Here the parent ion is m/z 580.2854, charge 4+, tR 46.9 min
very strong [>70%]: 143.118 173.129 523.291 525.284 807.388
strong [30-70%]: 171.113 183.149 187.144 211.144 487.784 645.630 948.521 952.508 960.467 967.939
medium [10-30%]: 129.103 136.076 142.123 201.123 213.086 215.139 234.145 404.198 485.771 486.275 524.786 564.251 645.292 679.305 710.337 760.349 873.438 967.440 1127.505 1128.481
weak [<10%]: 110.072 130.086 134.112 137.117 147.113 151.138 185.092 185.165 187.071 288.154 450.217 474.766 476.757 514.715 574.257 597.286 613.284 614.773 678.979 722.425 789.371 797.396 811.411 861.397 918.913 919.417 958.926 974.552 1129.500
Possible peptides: {"AVITPDFEKNHC[+57.0215]VPPYSESK": "99%"}
Modified residues: carbamidomethylation on C12 | Precursor error: +3.3 ppm | From protein: Deoxynucleotidyltransferase terminal-interacting protein 2 (DNTTIP2, Q5QJE6) | Protein positions: 607-626 | Neutral mass: 2317.112 Da
Interpreted peaks:
147.113,y1
234.145,y2
450.217,y4
613.284,y5
710.337,y6
807.388,y7
404.198,y7++
861.397,y14++
918.913,y15++
967.440,y16++
645.292,y16+++
678.979,y17+++
171.113,b2
873.438,b8
129.103,y1-H2O
130.086,y1-NH3
789.371,y7-H2O
958.926,y16-NH3++
143.118,a2
110.072,immonium H
136.076,immonium Y
645.630,y16+++ isotope
919.417,y15++ isotope
967.939,y16++ isotope

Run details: This one is from Homo sapiens. Recorded for this sample: extract: whole proteome; method: triplex SILAC (light/medium/heavy), basic reversed-phase fractionation, Q Exactive; silac mix: light DMSO, medium lenalidomide 1 uM, heavy lenalidomide 10 uM; fraction: 02. Digestion enzyme: trypsin. Peptide fragmentation: HCD.